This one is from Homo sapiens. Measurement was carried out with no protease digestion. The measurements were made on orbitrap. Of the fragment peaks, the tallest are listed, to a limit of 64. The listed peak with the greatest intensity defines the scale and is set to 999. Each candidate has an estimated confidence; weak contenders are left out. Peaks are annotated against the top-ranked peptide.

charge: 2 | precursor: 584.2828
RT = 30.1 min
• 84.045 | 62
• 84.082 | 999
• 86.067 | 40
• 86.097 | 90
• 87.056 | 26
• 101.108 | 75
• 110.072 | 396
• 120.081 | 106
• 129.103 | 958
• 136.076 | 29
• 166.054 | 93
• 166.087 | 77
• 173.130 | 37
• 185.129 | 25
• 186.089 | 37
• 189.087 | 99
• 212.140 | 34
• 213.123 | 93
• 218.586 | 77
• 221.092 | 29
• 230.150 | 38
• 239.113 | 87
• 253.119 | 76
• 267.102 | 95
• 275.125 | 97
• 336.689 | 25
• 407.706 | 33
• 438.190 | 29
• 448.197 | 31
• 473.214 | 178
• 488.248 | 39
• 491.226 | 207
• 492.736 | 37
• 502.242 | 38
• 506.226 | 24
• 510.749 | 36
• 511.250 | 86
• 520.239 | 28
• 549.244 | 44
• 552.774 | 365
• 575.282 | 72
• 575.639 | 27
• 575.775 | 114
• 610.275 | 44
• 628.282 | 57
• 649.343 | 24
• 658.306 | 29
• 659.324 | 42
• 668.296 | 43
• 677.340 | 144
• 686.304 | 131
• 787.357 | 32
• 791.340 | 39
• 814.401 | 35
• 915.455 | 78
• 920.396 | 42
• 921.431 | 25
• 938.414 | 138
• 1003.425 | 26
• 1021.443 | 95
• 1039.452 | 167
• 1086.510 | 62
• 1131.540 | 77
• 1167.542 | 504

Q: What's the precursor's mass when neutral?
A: From (m/z − 1.00728) × 2 we get 1166.551 Da.

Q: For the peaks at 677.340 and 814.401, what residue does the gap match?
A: The two peaks differ by 137.061; this matches histidine (H), residue mass 137.059.

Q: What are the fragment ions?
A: 84.082: immonium K-NH3; 110.072: immonium H; 491.226: y4; 473.214: y4-H2O; 1039.452: y8; 677.340: b5; 938.414: y7; 575.775: prec-NH3++; 120.081: immonium F; 1021.443: y8-H2O; 213.123: b2-NH3; 915.455: b7; 166.087: y1; 253.119: y2; 101.108: a1; 575.282: prec-H2O++; 628.282: y5; 549.244: TFYH internal; 610.275: y5-H2O; 920.396: y7-H2O; 659.324: b5-H2O; 791.340: y6; 230.150: b2; 492.736: b8-H2O++; 814.401: b6; 212.140: b2-H2O; 407.706: b6++; 448.197: FYH internal; 136.076: immonium Y; 438.190: YHH internal; 520.239: y8++; 649.343: a5

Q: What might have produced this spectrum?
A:
  KTFYHHTSF | secure, 99%

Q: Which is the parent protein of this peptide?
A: Zinc finger protein 823 (ZNF823, P16415), residues 311 to 319.

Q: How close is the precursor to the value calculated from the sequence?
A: Since the calculated m/z is 584.2827, the error works out to +0.1 ppm.

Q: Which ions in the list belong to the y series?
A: y1, y2, y4, y5, y6, y7 and y8.